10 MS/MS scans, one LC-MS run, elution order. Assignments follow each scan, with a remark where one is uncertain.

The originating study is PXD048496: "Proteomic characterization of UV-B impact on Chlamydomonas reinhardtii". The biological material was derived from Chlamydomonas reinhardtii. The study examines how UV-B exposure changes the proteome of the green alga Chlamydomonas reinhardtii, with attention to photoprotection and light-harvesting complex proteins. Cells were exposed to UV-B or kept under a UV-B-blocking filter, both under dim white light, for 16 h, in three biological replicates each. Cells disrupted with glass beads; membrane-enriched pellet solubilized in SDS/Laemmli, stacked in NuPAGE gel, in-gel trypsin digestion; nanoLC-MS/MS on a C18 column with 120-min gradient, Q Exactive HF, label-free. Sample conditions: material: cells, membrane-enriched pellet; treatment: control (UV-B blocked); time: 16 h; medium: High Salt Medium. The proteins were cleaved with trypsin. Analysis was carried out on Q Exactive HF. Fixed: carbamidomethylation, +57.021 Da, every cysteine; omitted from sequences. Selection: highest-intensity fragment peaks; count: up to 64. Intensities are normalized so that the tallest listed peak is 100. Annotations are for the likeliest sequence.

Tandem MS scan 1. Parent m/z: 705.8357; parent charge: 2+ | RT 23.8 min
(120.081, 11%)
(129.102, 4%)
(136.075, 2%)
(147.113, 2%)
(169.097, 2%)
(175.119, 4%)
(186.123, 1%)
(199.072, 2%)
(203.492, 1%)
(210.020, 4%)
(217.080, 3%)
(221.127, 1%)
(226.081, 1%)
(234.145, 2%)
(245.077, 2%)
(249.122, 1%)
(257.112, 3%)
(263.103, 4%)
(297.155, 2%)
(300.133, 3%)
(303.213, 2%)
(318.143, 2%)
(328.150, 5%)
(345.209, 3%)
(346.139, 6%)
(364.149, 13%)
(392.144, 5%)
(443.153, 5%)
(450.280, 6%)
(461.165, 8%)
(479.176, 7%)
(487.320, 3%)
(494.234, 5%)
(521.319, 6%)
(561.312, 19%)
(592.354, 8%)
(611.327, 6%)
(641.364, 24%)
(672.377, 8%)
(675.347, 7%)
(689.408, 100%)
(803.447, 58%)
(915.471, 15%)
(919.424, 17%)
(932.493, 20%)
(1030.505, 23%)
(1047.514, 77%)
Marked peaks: 120.081 F immonium, 129.102 y1-H2O, 147.113 y1, 169.097 int(PA), 199.072 b2-H2O, 217.080 b2, 221.127 int(TF-CO), 245.077 int(DE), 249.122 int(TF), 263.103 int(FD), 303.213 y2, 345.209 y6(2+), 346.139 b3-H2O, 364.149 b3, 392.144 int(FDE), 450.280 y3, 461.165 b4-H2O, 479.176 b4, 521.319 y4, 592.354 y5, 672.377 y6-NH3, 689.408 y6, 803.447 y7, 915.471 y8-NH3, 932.493 y8, 1030.505 y9-NH3, 1047.514 y9
Shortlist:
- (+27.99)-STFDENPAAFRK - probable
Mass error: -0.5 ppm
Explained intensity: 77%

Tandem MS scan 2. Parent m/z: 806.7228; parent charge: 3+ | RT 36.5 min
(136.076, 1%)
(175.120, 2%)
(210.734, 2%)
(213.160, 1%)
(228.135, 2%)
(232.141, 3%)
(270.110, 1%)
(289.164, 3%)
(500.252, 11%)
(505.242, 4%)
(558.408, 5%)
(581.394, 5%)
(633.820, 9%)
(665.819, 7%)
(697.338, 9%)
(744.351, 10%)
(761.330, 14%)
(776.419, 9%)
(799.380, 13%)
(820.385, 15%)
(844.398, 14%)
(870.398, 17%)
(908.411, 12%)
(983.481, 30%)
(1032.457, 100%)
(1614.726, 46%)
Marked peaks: 175.120 y1, 232.141 y2, 289.164 y3, 633.820 y14-CH4SO(2+), 665.819 y14(2+), 697.338 y9-CH4SO, 908.411 y10
Shortlist:
- VASPVTAASTDSPPVEFGGM(+15.99)PGGGGR at M+1 - probable
Explained intensity: 13%

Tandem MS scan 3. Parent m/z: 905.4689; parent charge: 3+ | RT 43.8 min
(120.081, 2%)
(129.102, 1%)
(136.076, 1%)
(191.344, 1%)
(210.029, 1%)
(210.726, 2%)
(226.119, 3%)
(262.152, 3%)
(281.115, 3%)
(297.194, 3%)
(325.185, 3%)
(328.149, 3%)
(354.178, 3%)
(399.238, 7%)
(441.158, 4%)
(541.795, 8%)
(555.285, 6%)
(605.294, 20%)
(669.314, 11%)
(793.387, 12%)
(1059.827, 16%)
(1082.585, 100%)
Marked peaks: 226.119 int(PQ), 262.152 y2, 328.149 int(PTE), 354.178 int(PQQ), 541.795 y10(2+), 605.294 y5, 1082.585 y10
Shortlist:
- ASVTPTEPAPQAPQQQPPAVLLDDSR at M+1 - possible

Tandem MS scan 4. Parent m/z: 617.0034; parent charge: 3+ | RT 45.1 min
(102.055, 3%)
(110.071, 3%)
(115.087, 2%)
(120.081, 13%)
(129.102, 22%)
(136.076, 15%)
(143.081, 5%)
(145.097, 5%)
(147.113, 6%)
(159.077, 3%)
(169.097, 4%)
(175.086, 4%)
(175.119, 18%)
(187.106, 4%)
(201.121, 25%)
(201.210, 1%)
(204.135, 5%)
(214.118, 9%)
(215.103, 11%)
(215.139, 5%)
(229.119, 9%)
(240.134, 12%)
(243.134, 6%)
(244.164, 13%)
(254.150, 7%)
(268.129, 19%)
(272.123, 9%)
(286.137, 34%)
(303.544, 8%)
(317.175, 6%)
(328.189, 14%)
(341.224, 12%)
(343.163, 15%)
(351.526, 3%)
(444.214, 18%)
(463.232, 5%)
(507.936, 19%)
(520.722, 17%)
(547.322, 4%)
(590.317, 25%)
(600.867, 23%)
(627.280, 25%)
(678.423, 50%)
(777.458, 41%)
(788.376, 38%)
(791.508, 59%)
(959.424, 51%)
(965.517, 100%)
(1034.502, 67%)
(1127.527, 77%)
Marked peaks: 129.102 y1-H2O, 147.113 y1, 187.106 a2, 204.135 y2, 215.103 b2, 268.129 b3-H2O, 286.137 b3, 328.189 int(LDV), 444.214 b5, 590.317 y11(2+), 777.458 y7, 965.517 y9
Shortlist:
- (+27.99)-VSAASLLDVSTTTDKKGK - unlikely

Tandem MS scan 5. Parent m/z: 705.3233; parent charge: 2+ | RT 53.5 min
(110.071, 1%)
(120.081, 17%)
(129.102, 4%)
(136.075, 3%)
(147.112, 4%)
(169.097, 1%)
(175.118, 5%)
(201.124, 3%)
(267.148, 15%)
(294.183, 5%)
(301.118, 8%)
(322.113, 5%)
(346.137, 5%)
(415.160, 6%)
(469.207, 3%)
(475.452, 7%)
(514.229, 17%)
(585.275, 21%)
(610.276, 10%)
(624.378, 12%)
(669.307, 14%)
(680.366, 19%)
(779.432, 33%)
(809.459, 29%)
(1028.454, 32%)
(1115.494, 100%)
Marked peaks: 120.081 F immonium, 129.102 y1-H2O, 147.112 y1, 267.148 a2, 294.183 y2, 469.207 b4, 514.229 y4, 585.275 y5, 1028.454 y9, 1115.494 y10
Shortlist:
- FFSSENLAGM(+31.99)FK - probable
Mass error: -0.9 ppm
Explained intensity: 57%

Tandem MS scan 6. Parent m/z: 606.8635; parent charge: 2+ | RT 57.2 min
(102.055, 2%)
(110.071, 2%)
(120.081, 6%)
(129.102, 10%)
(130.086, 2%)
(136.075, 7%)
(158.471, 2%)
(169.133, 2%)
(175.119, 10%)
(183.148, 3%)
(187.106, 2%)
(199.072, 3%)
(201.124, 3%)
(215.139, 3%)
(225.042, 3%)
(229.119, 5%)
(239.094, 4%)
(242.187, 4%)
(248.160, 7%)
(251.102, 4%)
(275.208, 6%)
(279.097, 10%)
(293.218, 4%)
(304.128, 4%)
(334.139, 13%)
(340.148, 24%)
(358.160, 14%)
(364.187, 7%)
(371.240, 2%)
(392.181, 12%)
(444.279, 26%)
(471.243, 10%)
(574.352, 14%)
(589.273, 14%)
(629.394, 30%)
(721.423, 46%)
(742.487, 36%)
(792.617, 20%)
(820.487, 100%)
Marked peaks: 102.055 E immonium, 129.102 y1-H2O, 130.086 y1-NH3, 201.124 a2, 229.119 b2, 248.160 y2, 340.148 b3-H2O, 358.160 b3, 444.279 y4, 471.243 b4, 629.394 y6, 742.487 y7
Shortlist:
- (+27.99)-LSELLGKPVTK - probable
Mass error: -0.1 ppm
Explained intensity: 36%

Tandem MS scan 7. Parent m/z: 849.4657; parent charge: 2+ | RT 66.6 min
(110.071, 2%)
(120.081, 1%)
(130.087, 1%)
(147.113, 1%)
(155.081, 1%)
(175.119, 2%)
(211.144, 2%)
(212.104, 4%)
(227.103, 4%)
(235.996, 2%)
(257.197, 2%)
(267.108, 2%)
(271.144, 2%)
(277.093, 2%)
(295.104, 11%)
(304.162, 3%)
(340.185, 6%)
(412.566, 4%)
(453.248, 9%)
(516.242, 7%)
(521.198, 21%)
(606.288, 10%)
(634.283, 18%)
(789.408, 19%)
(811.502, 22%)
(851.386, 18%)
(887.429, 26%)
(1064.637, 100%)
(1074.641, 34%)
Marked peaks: 110.071 H immonium, 130.087 y1-NH3, 147.113 y1, 155.081 int(PG), 211.144 int(IP), 212.104 int(PN), 227.103 int(PE), 267.108 a2, 277.093 b2-H2O, 295.104 b2, 340.185 int(PEI), 453.248 int(PNLQ), 521.198 b4, 606.288 a5, 634.283 b5, 811.502 y7, 887.429 b8, 1064.637 y10
Shortlist:
- (+27.99)-EHPEIPGVPNLQVIK - unlikely

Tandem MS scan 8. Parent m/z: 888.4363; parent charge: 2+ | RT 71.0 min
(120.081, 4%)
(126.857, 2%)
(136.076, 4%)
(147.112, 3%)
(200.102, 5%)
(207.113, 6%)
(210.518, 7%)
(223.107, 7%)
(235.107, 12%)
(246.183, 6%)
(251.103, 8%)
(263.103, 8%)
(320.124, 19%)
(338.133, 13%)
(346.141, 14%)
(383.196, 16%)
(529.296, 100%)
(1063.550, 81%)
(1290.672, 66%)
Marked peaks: 120.081 F immonium, 136.076 Y immonium, 147.112 y1, 207.113 int(SF-CO), 223.107 a2, 235.107 int(SF), 251.103 b2, 320.124 b3-H2O, 338.133 b3, 1063.550 y9, 1290.672 y11
Shortlist:
- SYSFVQFQNVEDAIK at M+1 - probable
Explained intensity: 59%

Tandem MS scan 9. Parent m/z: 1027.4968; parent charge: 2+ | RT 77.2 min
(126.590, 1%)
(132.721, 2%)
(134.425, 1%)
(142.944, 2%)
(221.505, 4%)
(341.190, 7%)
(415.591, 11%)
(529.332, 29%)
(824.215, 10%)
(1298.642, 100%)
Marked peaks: 529.332 y5, 1298.642 y11
Shortlist:
- IFTDYDPEWEIDPATIK at M+1 - possible

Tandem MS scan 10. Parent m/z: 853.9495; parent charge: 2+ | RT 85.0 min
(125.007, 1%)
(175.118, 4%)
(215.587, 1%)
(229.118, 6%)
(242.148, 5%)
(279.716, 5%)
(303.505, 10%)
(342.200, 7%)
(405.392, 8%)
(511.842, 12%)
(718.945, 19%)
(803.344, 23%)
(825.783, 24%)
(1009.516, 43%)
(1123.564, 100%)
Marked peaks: 175.118 y1, 229.118 b2, 242.148 int(LQ), 342.200 b3, 1009.516 y8, 1123.564 y9
Shortlist:
- DLLQLNPLYGEQFR at M+1 - probable
Explained intensity: 61%